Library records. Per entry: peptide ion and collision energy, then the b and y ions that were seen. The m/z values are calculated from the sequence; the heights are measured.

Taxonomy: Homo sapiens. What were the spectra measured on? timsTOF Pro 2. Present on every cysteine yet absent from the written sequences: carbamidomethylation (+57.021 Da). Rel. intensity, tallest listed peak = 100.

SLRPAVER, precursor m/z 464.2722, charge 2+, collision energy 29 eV
357.224 (17.2) <b3>, 403.230 (26.0) <y3>, 474.267 (45.8) <y4>, 525.314 (23.6) <b5>, 571.320 (100.0) <y5>
624.383 (56.1) <b6>, 727.421 (3.2) <y6>, 753.425 (39.1) <b7>

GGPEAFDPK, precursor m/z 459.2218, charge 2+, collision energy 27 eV
212.103 (11.7) <b3>, 244.166 (100.0) <y2>, 341.146 (27.1) <b4>, 359.193 (24.0) <y3>, 412.183 (38.3) <b5>
506.261 (40.3) <y4>, 559.251 (46.4) <b6>, 577.298 (58.7) <y5>, 674.278 (30.6) <b7>, 706.341 (70.4) <y6>
771.331 (13.8) <b8>, 803.393 (32.6) <y7>

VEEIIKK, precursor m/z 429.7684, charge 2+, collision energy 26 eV
275.208 (5.2) <y2>, 358.161 (25.7) <b3>, 388.292 (31.3) <y3>, 501.376 (49.1) <y4>, 630.419 (83.5) <y5>
712.424 (21.3) <b6>, 759.461 (100.0) <y6>

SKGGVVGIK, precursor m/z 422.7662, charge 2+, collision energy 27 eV
260.197 (6.8) <y2>, 273.156 (8.8) <b3>, 317.218 (14.6) <y3>, 330.177 (3.7) <b4>, 416.287 (15.6) <y4>
429.246 (8.5) <b5>, 515.355 (7.6) <y5>, 528.314 (8.3) <b6>, 572.377 (15.8) <y6>, 585.336 (9.0) <b7>
629.398 (100.0) <y7>, 698.420 (8.1) <b8>, 757.493 (7.0) <y8>

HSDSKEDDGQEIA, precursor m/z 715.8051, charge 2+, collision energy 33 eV
225.098 (33.3) <b2>, 684.295 (88.0) <b6>, 799.322 (74.7) <b7>, 914.349 (32.0) <b8>, 971.370 (68.0) <b9>
1091.485 (100.0) <y10>, 1099.429 (46.7) <b10>, 1228.471 (50.7) <b11>, 1293.544 (13.3) <y12>

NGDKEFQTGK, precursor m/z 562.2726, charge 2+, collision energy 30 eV
287.099 (33.3) <b3>, 305.182 (100.0) <y3>, 433.241 (47.4) <y4>, 544.236 (72.8) <b5>, 580.309 (9.6) <y5>
691.305 (43.0) <b6>, 709.352 (82.5) <y6>, 819.363 (75.4) <b7>, 837.446 (72.8) <y7>, 920.411 (55.3) <b8>
952.473 (45.6) <y8>, 977.432 (57.9) <b9>, 1009.495 (53.5) <y9>